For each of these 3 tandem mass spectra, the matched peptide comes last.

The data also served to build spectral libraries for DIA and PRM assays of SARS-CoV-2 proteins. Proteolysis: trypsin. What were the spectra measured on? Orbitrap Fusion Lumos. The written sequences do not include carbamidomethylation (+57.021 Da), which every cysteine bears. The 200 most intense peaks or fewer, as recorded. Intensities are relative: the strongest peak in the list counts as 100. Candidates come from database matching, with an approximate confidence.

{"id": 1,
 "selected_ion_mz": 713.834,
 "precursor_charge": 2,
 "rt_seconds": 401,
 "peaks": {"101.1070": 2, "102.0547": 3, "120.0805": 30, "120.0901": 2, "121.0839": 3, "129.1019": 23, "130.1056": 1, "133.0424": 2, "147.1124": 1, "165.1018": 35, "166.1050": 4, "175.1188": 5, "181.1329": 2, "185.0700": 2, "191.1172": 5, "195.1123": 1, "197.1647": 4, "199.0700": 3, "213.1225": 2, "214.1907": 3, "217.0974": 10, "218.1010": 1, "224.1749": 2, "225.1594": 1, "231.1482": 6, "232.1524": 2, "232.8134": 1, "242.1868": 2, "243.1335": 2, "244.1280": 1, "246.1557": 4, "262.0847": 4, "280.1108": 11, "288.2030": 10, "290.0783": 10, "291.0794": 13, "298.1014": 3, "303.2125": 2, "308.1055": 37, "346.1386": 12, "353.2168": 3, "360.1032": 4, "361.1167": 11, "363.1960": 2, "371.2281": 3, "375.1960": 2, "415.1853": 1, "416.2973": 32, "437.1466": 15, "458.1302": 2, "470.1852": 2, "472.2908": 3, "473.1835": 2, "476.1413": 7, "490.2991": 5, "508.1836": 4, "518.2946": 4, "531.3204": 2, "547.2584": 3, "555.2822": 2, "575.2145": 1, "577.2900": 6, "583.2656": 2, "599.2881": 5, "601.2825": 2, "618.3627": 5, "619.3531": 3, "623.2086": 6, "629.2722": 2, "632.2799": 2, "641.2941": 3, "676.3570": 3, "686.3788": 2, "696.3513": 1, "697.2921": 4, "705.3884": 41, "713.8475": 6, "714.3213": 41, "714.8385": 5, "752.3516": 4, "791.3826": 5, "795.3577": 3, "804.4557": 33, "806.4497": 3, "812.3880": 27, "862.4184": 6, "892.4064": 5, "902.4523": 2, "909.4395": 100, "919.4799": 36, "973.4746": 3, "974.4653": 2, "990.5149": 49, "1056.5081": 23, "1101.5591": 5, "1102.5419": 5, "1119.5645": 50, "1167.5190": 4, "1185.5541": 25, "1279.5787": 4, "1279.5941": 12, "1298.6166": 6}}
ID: FCEADVSSDLRK (prob. 0.99)
Modified residues: only the fixed ones; Molecular formula: C59H95N17O22S; Neutral mass: 1425.653 Da
Fragment ions:
101.1070,immonium K
102.0547,immonium E
120.0805,immonium F
121.0839,immonium F iso1
129.1019,y1-H2O
130.1056,y1-H2O iso1
133.0424,immonium C(cam)
147.1124,y1
262.0847,int. CE-CO
280.1108,a2
290.0783,int. CE
303.2125,y2
308.1055,b2
361.1167,int. CEA
416.2973,y3
437.1466,b3
476.1413,int. CEAD
508.1836,b4
531.3204,y4
618.3627,y5
623.2086,b5
705.3884,y6
804.4557,y7
902.4523,y8-NH3
919.4799,y8
990.5149,y9
1101.5591,y10-H2O
1102.5419,y10-NH3
1119.5645,y10
1279.5941,y11

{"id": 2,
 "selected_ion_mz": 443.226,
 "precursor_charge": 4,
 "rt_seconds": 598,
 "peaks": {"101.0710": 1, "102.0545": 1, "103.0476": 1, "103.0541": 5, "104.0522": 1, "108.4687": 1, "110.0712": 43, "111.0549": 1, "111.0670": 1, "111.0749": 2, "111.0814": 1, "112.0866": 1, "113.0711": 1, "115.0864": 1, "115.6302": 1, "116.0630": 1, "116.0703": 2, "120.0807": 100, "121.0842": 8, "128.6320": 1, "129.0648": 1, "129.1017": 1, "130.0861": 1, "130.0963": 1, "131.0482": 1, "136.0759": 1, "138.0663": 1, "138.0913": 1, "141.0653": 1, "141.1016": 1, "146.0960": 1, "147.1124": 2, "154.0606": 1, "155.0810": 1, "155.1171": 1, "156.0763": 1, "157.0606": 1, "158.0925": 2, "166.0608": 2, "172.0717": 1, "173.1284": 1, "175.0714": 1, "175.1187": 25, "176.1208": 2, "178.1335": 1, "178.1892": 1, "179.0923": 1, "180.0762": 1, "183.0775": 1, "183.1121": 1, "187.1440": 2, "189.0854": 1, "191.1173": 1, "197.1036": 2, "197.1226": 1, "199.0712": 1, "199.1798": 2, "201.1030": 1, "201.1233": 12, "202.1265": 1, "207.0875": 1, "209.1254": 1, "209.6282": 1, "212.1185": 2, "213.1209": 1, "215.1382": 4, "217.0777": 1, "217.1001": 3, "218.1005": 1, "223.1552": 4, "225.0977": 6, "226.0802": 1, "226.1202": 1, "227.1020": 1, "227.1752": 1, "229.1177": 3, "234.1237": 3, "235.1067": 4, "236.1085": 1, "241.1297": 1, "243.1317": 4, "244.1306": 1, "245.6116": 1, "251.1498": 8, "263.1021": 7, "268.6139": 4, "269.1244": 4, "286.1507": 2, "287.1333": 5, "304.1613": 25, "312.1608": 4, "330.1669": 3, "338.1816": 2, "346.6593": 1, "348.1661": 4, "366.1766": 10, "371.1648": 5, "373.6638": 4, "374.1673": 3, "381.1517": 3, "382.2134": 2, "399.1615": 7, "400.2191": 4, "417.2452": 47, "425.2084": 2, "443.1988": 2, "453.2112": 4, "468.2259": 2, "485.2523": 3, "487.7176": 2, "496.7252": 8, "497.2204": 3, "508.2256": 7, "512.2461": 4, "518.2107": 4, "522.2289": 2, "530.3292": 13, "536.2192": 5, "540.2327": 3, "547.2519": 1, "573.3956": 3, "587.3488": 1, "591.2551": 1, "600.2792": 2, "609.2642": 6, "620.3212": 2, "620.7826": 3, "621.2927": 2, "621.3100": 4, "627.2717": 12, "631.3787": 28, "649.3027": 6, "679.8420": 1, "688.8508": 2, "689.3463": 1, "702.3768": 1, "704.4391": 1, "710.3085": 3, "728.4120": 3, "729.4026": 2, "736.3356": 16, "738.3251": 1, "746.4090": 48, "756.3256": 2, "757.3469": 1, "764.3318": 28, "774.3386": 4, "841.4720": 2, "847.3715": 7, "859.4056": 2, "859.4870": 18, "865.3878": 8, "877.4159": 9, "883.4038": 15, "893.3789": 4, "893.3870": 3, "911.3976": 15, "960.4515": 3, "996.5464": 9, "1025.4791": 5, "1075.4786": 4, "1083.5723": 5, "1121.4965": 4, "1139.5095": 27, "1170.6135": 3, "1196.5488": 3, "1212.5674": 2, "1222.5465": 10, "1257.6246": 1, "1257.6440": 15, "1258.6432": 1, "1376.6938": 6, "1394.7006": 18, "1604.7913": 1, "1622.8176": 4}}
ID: FDLHSSSHIDTLLER (prob. 0.99)
Modified residues: none; Molecular formula: C77H120N22O26; Neutral mass: 1768.875 Da
Fragment ions:
102.0545,immonium E
110.0712,immonium H
111.0749,immonium H iso1
112.0866,immonium R-NH3
120.0807,immonium F
121.0842,immonium F iso1
157.0606,int. SS-H2O
158.0925,y1-NH3
175.0714,int. SS
175.1187,y1
176.1208,y1 iso1
187.1440,int. TL-CO
197.1036,int. HS-CO
199.1798,int. LL-CO
201.1233,int. DL-CO
202.1265,int. DL-CO iso1
207.0875,int. HS-H2O
209.1254,y3^2
209.6282,y3^2 iso1
215.1382,int. TL
223.1552,int. LH-CO
225.0977,int. HS
227.1752,int. LL
229.1177,int. DL
235.1067,a2
236.1085,a2 iso1
243.1317,int. LE
251.1498,int. LH
263.1021,b2
286.1507,y2-H2O
287.1333,y2-NH3
304.1613,y2
330.1669,int. IDT
338.1816,int. LHS
366.1766,int. DLH
399.1615,int. HSSS
400.2191,y3-NH3
417.2452,y3
453.2112,int. DLHS
530.3292,y4
600.2792,b5
620.3212,y11-H2O^2
620.7826,b11^2
631.3787,y5
688.8508,y12-H2O^2
689.3463,y12-H2O^2 iso1
746.4090,y6
756.3256,b7-H2O
774.3386,b7
841.4720,y7-H2O
859.4870,y7
883.4038,a8
893.3870,b8-H2O
911.3976,b8
996.5464,y8
1083.5723,y9
1121.4965,b10-H2O
1139.5095,b10
1170.6135,y10
1222.5465,b11-H2O
1257.6440,y11
1258.6432,y11 iso1
1376.6938,y12-H2O
1394.7006,y12
1604.7913,y14-H2O
1622.8176,y14

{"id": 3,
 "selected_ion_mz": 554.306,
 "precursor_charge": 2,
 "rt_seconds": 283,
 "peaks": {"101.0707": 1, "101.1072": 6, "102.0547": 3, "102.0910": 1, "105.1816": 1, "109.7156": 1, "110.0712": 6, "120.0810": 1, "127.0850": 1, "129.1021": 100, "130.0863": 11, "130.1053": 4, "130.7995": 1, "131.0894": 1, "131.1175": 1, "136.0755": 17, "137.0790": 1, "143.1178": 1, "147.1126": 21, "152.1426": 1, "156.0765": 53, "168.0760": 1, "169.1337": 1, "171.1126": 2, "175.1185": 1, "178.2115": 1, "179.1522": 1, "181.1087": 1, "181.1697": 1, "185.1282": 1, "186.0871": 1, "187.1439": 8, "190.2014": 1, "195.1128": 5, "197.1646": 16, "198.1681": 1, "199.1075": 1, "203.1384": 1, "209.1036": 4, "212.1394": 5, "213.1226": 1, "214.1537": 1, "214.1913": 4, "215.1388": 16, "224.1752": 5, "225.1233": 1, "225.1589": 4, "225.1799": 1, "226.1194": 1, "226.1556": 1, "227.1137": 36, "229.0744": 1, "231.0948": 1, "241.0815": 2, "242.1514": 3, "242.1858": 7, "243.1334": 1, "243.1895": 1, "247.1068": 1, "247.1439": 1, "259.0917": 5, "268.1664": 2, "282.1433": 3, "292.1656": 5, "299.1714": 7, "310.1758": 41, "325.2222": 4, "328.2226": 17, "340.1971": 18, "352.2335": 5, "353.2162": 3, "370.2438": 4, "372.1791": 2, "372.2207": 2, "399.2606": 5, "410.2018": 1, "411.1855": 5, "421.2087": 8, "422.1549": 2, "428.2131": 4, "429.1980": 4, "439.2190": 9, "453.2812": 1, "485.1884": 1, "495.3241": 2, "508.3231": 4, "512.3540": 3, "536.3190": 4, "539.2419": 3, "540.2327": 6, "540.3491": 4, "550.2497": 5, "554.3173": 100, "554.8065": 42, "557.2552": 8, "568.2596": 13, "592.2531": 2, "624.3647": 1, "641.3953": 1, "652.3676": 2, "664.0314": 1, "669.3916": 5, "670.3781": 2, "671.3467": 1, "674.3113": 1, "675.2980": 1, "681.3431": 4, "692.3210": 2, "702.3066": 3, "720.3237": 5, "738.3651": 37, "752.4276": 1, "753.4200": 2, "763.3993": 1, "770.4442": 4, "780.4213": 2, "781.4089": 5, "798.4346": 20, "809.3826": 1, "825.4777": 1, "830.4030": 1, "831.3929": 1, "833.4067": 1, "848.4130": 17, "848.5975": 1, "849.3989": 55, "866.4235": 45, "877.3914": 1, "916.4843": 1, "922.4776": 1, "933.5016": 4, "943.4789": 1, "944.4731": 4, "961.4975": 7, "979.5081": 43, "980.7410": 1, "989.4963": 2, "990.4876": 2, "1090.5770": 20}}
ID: KIQGIEEYK (prob. 0.99)
Modified residues: none; Molecular formula: C50H82N12O16; Neutral mass: 1106.597 Da
Fragment ions:
101.0707,immonium Q
101.1072,a1
102.0547,immonium E
129.1021,y1-H2O
130.0863,y1-NH3
130.1053,y1-H2O iso1
131.0894,y1-NH3 iso1
136.0755,immonium Y
137.0790,immonium Y iso1
143.1178,int. GI-CO
147.1126,y1
171.1126,int. GI
186.0871,int. QG
214.1537,int. IQ-CO
214.1913,a2
215.1388,int. IE-CO
224.1752,b2-H2O
225.1233,int. IE-H2O
225.1589,b2-NH3
225.1799,b2-H2O iso1
231.0948,int. EE-CO
241.0815,int. EE-H2O
242.1514,int. IQ
242.1858,b2
243.1334,int. IE
243.1895,b2 iso1
259.0917,int. EE
292.1656,y2-H2O
299.1714,int. IQG
310.1758,y2
352.2335,b3-H2O
353.2162,b3-NH3
370.2438,b3
421.2087,y3-H2O
422.1549,int. EEY
428.2131,int. QGIE
429.1980,int. GIEE
439.2190,y3
512.3540,a5
540.3491,b5
550.2497,y4-H2O
568.2596,y4
641.3953,a6
652.3676,b6-NH3
669.3916,b6
681.3431,y5
738.3651,y6
770.4442,a7
780.4213,b7-H2O
781.4089,b7-NH3
798.4346,b7
848.4130,y7-H2O
849.3989,y7-NH3
866.4235,y7
933.5016,a8
943.4789,b8-H2O
944.4731,b8-NH3
961.4975,b8
979.5081,y8